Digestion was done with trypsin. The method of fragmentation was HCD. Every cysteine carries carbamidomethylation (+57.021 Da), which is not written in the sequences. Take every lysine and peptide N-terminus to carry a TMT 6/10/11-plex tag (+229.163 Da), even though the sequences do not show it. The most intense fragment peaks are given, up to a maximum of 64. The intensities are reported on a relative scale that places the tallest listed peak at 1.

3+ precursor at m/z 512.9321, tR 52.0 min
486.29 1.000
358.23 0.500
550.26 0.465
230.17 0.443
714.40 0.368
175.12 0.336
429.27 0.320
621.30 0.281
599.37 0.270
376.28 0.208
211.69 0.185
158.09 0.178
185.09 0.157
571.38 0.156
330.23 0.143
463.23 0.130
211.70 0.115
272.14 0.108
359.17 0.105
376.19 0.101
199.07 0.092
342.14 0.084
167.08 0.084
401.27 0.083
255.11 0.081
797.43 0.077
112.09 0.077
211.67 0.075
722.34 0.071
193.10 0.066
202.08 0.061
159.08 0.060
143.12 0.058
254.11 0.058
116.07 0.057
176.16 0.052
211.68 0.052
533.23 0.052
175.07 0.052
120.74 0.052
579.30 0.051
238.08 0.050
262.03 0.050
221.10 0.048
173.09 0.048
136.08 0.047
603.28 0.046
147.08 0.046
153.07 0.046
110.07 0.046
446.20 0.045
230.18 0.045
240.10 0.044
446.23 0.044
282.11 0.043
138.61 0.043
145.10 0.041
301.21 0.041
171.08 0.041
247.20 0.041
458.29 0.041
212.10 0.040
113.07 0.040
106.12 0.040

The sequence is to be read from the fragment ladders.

Since the precursor at m/z 512.9321 has charge 3+, its neutral mass is 1535.774 Da.

y series, C-terminal end first, starting from the mass of water plus a proton (19.018):
y1 175.12: +156.10 = R
y3 376.19: +201.07 = possibly N + S (order not shown)
y4 463.23: +87.04 = S
y5 550.26: +87.03 = S
y6 621.30: +71.04 = A
y7 722.34: +101.04 = T
The last y ion falls 814.44 short of MH+, which corresponds to a gap, left open

b series, N-terminal end first, starting from the mass of a proton (1.007):
b1 358.23: +357.22 = Q with the terminal +229.16
b2 429.27: +71.04 = A
b3 486.29: +57.02 = G
b4 599.37: +113.08 = L/I
b5 714.40: +115.03 = D

Given the precursor mass, the b ion at 714.40 and the y ion at 722.34 break bonds that are 101.05 apart: T

Together the steps give QAGLDTTASS<gap 201.07>R, with each open stretch written as its mass. Read L as L or I.

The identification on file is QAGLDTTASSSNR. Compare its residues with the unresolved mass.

201.07 Da is SN, whose residues add up to 201.075.
Total: 1535.774 Da calculated, 1535.774 Da from the precursor.

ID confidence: very high
Assigned peaks:
175.12  y1 +R
376.19  y3 +SN
463.23  y4 +S
550.26  y5 +S
621.30  y6 +A
722.34  y7 +T
358.23  b1 +Q
429.27  b2 +A
486.29  b3 +G
599.37  b4 +L
714.40  b5 +D
158.09  y1-NH3
272.14  y2-NH3
359.17  y3-NH3
446.20  y4-NH3
533.23  y5-NH3
603.28  y6-H2O
797.43  b6-H2O
330.23  a1
401.27  a2
458.29  a3
571.38  a4
145.10  TA-CO internal
147.08  SS-CO internal
159.08  AS internal
173.09  TA internal
175.07  SS internal
202.08  SN internal
112.09  imm. R-NH3
230.17  intact tag